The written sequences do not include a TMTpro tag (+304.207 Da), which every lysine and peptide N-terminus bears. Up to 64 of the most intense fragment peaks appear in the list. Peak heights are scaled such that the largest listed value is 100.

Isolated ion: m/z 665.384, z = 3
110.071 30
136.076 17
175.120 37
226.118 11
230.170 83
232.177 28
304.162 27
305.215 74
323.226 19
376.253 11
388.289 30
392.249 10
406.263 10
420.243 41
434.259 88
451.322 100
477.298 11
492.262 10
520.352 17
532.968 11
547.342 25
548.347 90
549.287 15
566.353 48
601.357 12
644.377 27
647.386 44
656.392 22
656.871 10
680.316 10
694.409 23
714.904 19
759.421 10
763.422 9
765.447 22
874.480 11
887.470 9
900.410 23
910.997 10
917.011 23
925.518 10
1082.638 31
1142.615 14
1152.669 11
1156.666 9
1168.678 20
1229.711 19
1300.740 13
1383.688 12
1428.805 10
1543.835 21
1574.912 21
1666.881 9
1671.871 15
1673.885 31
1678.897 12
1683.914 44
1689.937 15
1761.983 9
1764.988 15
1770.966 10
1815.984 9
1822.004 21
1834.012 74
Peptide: DKTEFAQDK (prob. 0.99)
Mods: only the fixed ones | Elemental formula: C70[13C]21H147N15[15N]6O27 | Share of listed intensity explained: 31% | Bond coverage: 8 of 8 | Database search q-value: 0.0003 | Protein match: tRNA (adenine(58)-N(1))-methyltransferase non-catalytic subunit TRM6 (Trmt6, Q8CE96) | Position in protein: 138-146 | Measured neutral mass: 1993.130 Da
What each peak is: 305.22 intact tag | 392.25 a1 | 420.24 b1 | 451.32 y1 | 477.30 b3++ | 566.35 y2 | 694.41 y3 | 714.90 b7++ | 763.42 b8-H2O++ | 765.45 y4 | 1082.64 b4 | 1142.62 y7 | 1229.71 b5 | 1300.74 b6 | 1428.81 b7 | 1543.84 b8 | 1574.91 y8

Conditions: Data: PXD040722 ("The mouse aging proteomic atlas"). Sample species: Mus musculus. Experimental condition: strain: C57BL/6J; genotype: wild type; mixed in run: ages 6, 15, 24 and 30 months. Digestion protease: trypsin. The mass spectrometer used for acquisition was Orbitrap Fusion Lumos.